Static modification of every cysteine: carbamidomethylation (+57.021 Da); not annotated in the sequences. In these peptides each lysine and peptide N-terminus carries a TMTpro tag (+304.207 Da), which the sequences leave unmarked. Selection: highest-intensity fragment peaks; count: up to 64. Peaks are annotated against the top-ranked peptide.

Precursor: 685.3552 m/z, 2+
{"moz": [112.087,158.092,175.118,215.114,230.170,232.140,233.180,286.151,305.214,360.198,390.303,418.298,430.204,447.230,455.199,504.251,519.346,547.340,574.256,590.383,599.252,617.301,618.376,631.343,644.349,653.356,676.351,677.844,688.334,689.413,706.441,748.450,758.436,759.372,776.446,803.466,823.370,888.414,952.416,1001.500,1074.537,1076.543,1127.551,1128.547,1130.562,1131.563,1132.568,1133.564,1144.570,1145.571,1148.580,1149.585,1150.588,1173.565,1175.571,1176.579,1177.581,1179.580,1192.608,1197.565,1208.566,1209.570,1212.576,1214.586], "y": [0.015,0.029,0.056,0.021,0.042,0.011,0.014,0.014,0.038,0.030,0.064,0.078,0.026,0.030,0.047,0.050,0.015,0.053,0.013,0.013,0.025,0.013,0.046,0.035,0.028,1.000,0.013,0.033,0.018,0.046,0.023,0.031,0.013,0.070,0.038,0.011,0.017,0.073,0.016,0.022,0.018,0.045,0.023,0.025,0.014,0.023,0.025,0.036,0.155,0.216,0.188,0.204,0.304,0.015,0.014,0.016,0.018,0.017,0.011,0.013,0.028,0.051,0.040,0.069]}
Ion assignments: 175.12 [y1] | 232.14 [y2] | 360.20 [y4] | 447.23 [y5] | 823.37 [y9] | 952.42 [y10] | 418.30 [b1] | 547.34 [b2] | 618.38 [b3] | 689.41 [b4] | 776.45 [b5] | 158.09 [y1-17] | 215.11 [y2-17] | 286.15 [y3-17] | 430.20 [y5-17] | 617.30 [y7-64] | 688.33 [y8-64] | 759.37 [y9-64] | 888.41 [y10-64] | 758.44 [b5-18] | 1177.58 [b10-18] | 390.30 [a1] | 519.35 [a2] | 590.38 [a3] | 748.45 [a5] | 653.36 [p-64^2] | 676.35 [p-18^2] | 112.09 [immonium R-17] | 305.21 [cleaved tag]
Leading candidate: IEAASM(ox)SGAGR - 99%
PTMs: oxidation on M6
Molecular formula: C49[13C]7H97N15[15N]2O20S
Theoretical neutral mass: 1368.6992 Da
Cleavages seen: 9 of 10
Protein's organism: Homo sapiens
Observed mass: 1368.696 Da
Residues whose order the peaks leave open: G8-A9

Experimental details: The sample comes from Homo sapiens. Digestion of the proteins employed trypsin. The spectra come from Orbitrap Exploris 480, and fragmentation was by HCD.